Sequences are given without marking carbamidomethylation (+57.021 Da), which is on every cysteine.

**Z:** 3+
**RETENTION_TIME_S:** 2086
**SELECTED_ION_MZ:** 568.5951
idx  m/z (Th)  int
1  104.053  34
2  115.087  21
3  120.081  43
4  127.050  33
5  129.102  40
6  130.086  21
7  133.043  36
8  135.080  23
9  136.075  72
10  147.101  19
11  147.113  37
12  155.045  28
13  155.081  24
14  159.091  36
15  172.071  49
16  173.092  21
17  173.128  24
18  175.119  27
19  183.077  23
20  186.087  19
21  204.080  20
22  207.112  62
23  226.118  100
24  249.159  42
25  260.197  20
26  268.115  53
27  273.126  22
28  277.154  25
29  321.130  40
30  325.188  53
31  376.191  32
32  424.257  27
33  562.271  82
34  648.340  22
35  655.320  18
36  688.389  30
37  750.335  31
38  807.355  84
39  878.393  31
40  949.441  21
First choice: GNPQVVCAAGGMWNSR
Probability: 0.99
PTMs: only the fixed ones; Molecular formula: C70H110N24O22S2; Mass error: -1.9 ppm; Bonds covered: 7 of 15; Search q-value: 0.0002; From protein: Complement factor H (cfhl5, A0ABM3CBB4); Residues: 204-219; Species: Salmo salar
Labelled peaks: {"y7": 807.355, "y4": 562.271, "int PQV": 325.188, "b2": 172.071, "imm(W)": 159.091, "imm(C(cam))": 133.043, "imm(M)": 104.053, "y3": 376.191, "y6": 750.335, "y8": 878.393, "b2-17": 155.045, "y1": 175.119, "int PQVV": 424.257, "y4-17^2": 273.126, "int AGG": 186.087, "int PQVVCA": 655.320}

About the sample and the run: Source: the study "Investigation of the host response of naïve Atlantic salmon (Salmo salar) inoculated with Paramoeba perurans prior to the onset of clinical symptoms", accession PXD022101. The analysed material came from Salmo salar. Sample conditions: material: blood serum. Enzyme used for proteolysis: trypsin. The mass spectrometer used was Q Exactive, with HCD as the fragmentation method.